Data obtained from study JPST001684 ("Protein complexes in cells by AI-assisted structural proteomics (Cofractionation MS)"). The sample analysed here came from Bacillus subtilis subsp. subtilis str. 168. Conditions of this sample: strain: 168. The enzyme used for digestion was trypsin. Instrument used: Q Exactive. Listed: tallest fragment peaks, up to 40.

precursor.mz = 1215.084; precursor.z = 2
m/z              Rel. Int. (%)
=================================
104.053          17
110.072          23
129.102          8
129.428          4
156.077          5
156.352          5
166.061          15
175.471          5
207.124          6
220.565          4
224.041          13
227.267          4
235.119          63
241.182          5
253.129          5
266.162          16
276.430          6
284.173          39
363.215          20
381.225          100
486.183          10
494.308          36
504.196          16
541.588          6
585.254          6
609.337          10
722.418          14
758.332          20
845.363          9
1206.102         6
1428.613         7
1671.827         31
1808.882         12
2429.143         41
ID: GMMTTVHSYTNDQQILDLPHK
Reliability: strong
Runners-up: none found
Elemental formula: C104H165N29O34S2; Explained intensity: 82%; Bonds covered: 8 of 20; Observed mass: 2428.153 Da; Order not shown by the fragments: G1-V6, Y9-I15, H20-K21
Ion assignments:
- 104.053: M immonium
- 110.072: H immonium
- 129.102: y1-18
- 207.124: internal PH-28
- 235.119: internal PH
- 266.162: y2-18
- 284.173: y2
- 363.215: y3-18
- 381.225: y3
- 494.308: y4
- 504.196: b5-18
- 609.337: y5
- 722.418: y6
- 758.332: b7
- 845.363: b8
- 1671.827: y14
- 1808.882: y15
- 2429.143: precursor